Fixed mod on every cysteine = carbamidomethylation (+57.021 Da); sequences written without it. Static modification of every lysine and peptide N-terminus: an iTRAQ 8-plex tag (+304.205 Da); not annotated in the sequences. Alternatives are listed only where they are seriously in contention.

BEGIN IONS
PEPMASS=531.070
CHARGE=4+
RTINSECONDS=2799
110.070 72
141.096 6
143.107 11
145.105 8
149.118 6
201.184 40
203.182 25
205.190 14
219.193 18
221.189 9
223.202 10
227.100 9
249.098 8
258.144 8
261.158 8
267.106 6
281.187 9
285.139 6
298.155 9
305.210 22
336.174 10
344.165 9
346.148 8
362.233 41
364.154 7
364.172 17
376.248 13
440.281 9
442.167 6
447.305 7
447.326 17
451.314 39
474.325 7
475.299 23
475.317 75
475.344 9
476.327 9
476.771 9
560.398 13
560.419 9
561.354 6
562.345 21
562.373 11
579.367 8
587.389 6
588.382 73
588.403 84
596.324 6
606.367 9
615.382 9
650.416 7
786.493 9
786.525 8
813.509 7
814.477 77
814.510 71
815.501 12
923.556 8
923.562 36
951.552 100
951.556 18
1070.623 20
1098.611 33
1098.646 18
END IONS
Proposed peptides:
1. GLLPEHFLFLAQK | 99%
Bond coverage: 10 of 12
Species: Felis catus
Order not fixed by the main ion series: P4-E5, F9-L10
Peak identities:
mz,ion
451.314,y1
579.367,y2
650.416,y3
362.233,b1
475.317,b2
588.403,b3
814.510,b5
951.556,b6
1098.611,b7
606.367,b8 2+
562.345,y2-NH3
447.326,a2
560.398,a3
923.562,a6
1070.623,a7
110.070,imm(H)
305.210,cleaved tag

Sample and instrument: Origin (species): Felis catus. Sample details: time: 7 days post-infection. Digest: trypsin. Instrument of acquisition: TripleTOF 5600.